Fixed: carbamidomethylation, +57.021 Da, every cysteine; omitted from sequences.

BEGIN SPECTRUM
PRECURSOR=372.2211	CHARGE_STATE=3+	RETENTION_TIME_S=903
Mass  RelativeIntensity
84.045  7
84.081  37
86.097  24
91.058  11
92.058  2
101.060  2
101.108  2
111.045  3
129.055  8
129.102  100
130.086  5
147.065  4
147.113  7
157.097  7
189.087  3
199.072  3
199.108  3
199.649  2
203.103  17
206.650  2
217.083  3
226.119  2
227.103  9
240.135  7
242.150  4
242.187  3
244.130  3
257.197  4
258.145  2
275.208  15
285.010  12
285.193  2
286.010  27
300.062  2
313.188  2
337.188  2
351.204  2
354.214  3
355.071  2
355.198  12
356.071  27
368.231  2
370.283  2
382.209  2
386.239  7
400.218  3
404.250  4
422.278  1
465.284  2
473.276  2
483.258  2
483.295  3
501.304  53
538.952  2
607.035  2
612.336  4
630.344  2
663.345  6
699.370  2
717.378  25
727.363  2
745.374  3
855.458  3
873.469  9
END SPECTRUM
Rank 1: LKGVSEPEKK (near certain)
Elemental formula: C49H87N13O16 | Calculated mass: 1113.6394 Da | Explained intensity: 64% | Order not fixed by the main ion series: L1-K2, G3-V4
Interpreted peaks: imm E-H2O (84.045); imm K-NH3 (84.081); imm L/I (86.097); imm K (101.108); y1-H2O (129.102); y1-NH3 (130.086); y1 (147.113); int. GVS-H2O (226.119); y4-H2O++ (242.150); b2 (242.187); int. GVS (244.130); y2-H2O (257.197); y2 (275.208); int. KGV (285.193); int. PEK-H2O (337.188); int. PEK (355.198); y3-H2O (386.239); y7-NH3++ (400.218); y3 (404.250); y4-H2O (483.295); y4 (501.304); y5-H2O (612.336); y5 (630.344); y6-H2O (699.370); y6 (717.378); y8-H2O (855.458); y8 (873.469)

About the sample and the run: Enzyme used for proteolysis: trypsin. Run on Q Exactive.